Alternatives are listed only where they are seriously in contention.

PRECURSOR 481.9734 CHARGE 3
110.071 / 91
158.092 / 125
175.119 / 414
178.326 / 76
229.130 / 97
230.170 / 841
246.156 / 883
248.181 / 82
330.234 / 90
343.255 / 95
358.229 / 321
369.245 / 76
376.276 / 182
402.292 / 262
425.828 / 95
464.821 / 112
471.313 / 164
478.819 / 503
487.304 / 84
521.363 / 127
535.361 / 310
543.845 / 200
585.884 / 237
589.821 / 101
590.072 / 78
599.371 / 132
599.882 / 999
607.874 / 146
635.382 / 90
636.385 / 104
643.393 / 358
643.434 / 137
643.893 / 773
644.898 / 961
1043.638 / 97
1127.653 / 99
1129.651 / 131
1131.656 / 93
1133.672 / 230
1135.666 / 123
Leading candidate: [TMT6plex]-QIQK[TMT6plex]LEAR - 50%; or [TMT6plex]-QLQK[TMT6plex]LEAR - 50%
Leucine and isoleucine cannot be told apart here.
Peak labels, taking the likeliest candidate:
- y1-NH3, 158.092
- y1, 175.119
- y2-NH3, 229.130
- whole tag, 230.170
- y2, 246.156
- a1, 330.234
- b1, 358.229
- b2, 471.313
- b4++, 478.819
- y6++, 487.304
- b5++, 535.361
- y7++, 543.845
- b3, 599.371
- b6++, 599.882

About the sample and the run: The sample was sourced from Mus musculus. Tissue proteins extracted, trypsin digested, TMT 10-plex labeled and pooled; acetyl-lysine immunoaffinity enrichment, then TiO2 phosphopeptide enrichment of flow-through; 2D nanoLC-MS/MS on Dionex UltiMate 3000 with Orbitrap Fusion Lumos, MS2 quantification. The sample: strain: C57BL/6J; material: quadriceps muscle; extract: TiO2 phosphopeptide enrichment (acetyl-lysine flow-through); sex: male; mixed groups: young, aged, aged + Corylin, pooled reference. For digestion, trypsin was used. For these measurements the instrument was Orbitrap Fusion Lumos.